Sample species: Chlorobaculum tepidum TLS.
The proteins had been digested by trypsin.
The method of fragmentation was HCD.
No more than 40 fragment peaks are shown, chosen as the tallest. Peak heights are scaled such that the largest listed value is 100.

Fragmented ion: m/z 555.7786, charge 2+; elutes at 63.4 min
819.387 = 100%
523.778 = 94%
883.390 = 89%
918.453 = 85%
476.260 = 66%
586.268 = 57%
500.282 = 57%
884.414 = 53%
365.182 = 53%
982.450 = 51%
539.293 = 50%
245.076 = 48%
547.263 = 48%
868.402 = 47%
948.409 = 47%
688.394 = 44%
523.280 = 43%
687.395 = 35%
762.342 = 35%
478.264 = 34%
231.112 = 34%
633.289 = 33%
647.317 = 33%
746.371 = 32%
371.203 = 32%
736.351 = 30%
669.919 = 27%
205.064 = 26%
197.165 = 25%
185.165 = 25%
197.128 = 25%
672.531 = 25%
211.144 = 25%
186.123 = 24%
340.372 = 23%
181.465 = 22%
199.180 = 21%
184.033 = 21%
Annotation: 365.182 is y2 +W[Dioxidation]K | 478.264 is y3 +L | 736.351 is y5 +EE | 883.390 is y6 +M[Oxidation] | 982.450 is y7 +V | 633.289 is b5 | 746.371 is b6 +L | 819.387 is y6-64 | 918.453 is y7-64 | 211.144 is b2-17 | 523.778 is p-64(2+) | 547.263 is p-17(2+)
Top hit: KVM[Oxidation]EELW[Dioxidation]K (0.90)
Modifications: oxidation on M3 and dioxidation on W7
Chemical formula: C49H79N11O16S
Calculated mass: 1109.5427 Da
Mass error: -0.0 ppm
Matched intensity: 42%
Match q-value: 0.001
Order taken from the database: W7-K8